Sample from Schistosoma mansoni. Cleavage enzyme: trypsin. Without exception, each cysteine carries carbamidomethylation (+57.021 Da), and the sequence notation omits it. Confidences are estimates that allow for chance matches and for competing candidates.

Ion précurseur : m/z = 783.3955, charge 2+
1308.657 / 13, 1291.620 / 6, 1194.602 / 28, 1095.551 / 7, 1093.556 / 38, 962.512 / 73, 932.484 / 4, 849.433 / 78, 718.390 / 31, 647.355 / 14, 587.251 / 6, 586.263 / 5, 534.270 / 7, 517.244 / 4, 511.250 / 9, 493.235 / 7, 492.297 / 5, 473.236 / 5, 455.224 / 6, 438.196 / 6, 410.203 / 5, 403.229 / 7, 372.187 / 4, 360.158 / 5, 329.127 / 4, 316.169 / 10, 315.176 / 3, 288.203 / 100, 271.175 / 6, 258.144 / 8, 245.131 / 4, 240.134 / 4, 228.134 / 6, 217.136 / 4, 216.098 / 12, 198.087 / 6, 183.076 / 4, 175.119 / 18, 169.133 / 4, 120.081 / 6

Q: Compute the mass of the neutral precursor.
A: Taking the proton mass 1.00728 off the m/z and then multiplying by 2 gives 1564.776 Da.

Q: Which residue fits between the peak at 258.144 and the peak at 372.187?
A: gap=114.043; residue=asparagine (N); residue mass=114.043

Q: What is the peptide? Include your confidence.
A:
1. SGLNTMIMALMDLR: very high, 99%

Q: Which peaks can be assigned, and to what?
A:
mz,ion
288.203,y2
849.433,y7
962.512,y8
1093.556,y9
718.390,y6
1194.602,y10
175.119,y1
647.355,y5
1308.657,y11
216.098,internal NT
316.169,internal IMA
258.144,b3
403.229,y3
534.270,y4
228.134,internal LN
1291.620,y11-NH3
455.224,b5-H2O
198.087,internal NT-H2O
587.251,b6-NH3
271.175,y2-NH3
586.263,b6-H2O
360.158,internal LMD
473.236,b5
372.187,b4
217.136,internal MI-CO
517.244,y4-NH3
245.131,internal MI
240.134,b3-H2O

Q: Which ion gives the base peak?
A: The ion y2 gives the peak at m/z 288.203; it corresponds to the last 2 residues (LR), charge 1+.

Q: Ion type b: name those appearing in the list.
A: b3, b4 and b5.

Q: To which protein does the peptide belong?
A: Annexin B2 (C3VEV0), residues 257 to 270; the same sequence is also encoded elsewhere (other genes: 2).